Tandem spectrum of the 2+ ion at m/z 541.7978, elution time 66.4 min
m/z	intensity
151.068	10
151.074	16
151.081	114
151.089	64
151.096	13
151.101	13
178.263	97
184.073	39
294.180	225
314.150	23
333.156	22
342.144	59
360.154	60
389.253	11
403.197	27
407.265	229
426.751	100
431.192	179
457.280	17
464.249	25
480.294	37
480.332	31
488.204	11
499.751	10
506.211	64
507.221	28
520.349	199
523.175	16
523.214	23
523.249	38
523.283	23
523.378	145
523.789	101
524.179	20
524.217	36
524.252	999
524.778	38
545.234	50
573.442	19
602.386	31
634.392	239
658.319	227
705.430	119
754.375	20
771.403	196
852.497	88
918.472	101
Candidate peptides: {"ETFANIIFK": "99%"}
Modified residues: none; Theoretical neutral mass: 1081.5808 Da; Share of listed intensity explained: 48%; Bonds covered: 6 of 8; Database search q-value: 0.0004; Organism: Homo sapiens; Observed mass: 1081.581 Da
Assignments:
294.180  y2
333.156  internal FAN
360.154  b3-H2O
389.253  y3-H2O
407.265  y3
426.751  y7(2+)
431.192  b4-H2O
520.349  y4
545.234  b5-H2O
634.392  y5
658.319  b6-H2O
705.430  y6
771.403  b7-H2O
852.497  y7
918.472  b8-H2O

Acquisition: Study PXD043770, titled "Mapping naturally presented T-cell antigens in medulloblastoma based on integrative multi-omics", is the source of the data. The sample material stems from Homo sapiens. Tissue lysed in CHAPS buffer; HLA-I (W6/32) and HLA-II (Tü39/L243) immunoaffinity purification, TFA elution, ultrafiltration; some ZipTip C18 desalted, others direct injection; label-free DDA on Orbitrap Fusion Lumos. Sample details: material: brain tumor tissue; clinical group: medulloblastoma; extract: HLA class I immunoprecipitation (W6/32). Sample preparation did not include digestion with a protease. MS instrument: Orbitrap Fusion Lumos | fragmentation: CID.